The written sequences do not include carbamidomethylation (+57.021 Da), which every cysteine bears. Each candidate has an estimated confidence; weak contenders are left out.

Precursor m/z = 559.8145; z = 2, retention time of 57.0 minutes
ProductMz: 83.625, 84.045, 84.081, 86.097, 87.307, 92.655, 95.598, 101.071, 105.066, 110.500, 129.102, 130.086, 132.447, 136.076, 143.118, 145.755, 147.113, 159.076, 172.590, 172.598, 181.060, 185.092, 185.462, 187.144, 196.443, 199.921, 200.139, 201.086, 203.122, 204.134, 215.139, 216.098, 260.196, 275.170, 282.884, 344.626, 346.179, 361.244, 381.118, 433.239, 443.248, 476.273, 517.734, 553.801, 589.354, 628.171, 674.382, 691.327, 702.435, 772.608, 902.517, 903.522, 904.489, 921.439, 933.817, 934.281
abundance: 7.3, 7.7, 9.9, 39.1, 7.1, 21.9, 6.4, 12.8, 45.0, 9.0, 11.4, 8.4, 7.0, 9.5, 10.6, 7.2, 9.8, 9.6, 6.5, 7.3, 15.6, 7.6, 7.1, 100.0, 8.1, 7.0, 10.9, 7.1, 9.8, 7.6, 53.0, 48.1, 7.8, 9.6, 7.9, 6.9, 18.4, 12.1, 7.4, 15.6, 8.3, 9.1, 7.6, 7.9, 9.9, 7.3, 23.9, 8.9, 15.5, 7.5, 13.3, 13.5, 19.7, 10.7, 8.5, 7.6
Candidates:
* TIMVLGATGAGK [almost certain]
Mods: none
Chemical formula: C48H87N13O15S
Error: -1.9 ppm
Share of listed intensity explained: 41%
Backbone bonds with an ion: 7 of 11
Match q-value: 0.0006
Order taken from the database: T1-I2, L5-A7, T8-G9
Peak identities: 147.113 y1; 204.134 y2; 275.170 y3; 433.239 y5; 674.382 y8; 904.489 y10; 215.139 b2; 346.179 b3; 129.102 y1-H2O; 130.086 y1-NH3; 187.144 a2; 84.081 immonium K-NH3; 86.097 immonium L/I

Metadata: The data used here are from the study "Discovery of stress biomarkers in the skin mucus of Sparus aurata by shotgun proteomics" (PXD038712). The origin of the sample is Sparus aurata. Conditions of this sample: material: skin mucus; treatment: hypoxia. The proteins underwent trypsin digestion. What were the spectra measured on? Q Exactive.